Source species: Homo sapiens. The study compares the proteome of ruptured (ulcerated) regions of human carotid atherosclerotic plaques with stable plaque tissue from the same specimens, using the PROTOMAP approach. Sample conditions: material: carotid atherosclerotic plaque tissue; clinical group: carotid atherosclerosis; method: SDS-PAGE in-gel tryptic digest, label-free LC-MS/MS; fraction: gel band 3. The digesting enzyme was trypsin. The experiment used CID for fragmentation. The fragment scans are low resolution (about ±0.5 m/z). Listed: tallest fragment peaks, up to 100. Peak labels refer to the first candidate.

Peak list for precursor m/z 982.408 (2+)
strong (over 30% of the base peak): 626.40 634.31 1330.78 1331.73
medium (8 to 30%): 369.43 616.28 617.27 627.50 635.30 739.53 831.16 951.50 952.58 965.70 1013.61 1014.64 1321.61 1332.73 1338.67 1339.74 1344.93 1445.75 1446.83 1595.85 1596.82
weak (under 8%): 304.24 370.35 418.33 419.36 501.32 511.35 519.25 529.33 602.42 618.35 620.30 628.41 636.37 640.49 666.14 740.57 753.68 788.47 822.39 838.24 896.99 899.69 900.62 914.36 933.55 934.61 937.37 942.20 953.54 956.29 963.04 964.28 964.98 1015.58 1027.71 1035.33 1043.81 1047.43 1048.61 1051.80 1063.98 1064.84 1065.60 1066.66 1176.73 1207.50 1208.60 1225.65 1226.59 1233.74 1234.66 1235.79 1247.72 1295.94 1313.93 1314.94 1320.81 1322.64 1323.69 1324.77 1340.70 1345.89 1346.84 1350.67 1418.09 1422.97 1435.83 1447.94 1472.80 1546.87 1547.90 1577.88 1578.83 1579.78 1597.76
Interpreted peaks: 1330.78 y11, 1331.73 y11 isotope, 626.40 y5, 634.31 b5, 1338.67 b11, 1013.61 y8, 951.50 b8, 627.50 y5 isotope, 1339.74 b11 isotope, 369.43 y3, 1595.85 b13, 739.53 y6, 831.16 y14++, 1014.64 y8 isotope, 1596.82 b13 isotope, 1445.75 y12, 617.27 b5-NH3, 952.58 b8 isotope, 635.30 b5 isotope, 616.28 b5-H2O, 1321.61 b11-NH3, 1446.83 y12 isotope, 899.69 y7, 519.25 b4, 1176.73 y9, 418.33 b3, 1322.64 b11-NH3 isotope, 1546.87 y13, 1233.74 y10, 740.57 y6 isotope, 1065.60 b9, 788.47 b7, 1234.66 y10 isotope, 1047.43 b9-H2O, 618.35 b5-NH3 isotope, 1225.65 b10, 900.62 y7 isotope, 1207.50 b10-H2O, 370.35 y3 isotope, 933.55 b8-H2O, 501.32 b4-H2O, 1547.90 y13 isotope, 1066.66 b9 isotope, 1435.83 b12, 529.33 y4, 511.35 y4-H2O, 304.24 b2, 419.36 b3 isotope
Peptide matches:
1. C(+71.04)ENTDPGYNC(+57.02)LPC(+57.02)PPR (prob. 0.75)
2. something unlisted (prob. 0.25)
Measured neutral mass: 1962.801 Da